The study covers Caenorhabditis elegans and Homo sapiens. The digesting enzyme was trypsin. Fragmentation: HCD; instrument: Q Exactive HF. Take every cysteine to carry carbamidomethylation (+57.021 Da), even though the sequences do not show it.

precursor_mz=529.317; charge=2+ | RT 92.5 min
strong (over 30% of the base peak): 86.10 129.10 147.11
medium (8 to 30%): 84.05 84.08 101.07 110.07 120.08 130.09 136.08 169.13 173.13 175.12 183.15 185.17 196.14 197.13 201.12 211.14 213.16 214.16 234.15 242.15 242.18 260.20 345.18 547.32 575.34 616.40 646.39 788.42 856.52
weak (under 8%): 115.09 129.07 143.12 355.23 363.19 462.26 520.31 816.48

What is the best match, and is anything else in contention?
QILQLVESK - 0.99

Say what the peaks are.
imm. E-18 (84.05), imm. K-17 (84.08), imm. L/I (86.10), a1 (101.07), y1-18 (129.10), y1-17 (130.09), y1 (147.11), internal LV-28 (185.17), internal LV (213.16), a2 (214.16), y2 (234.15), b2 (242.15), y3-18 (345.18), b3 (355.23), y3 (363.19), y4 (462.26), parent-18^2 (520.31), y5 (575.34), y7 (816.48)

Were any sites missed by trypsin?
Zero.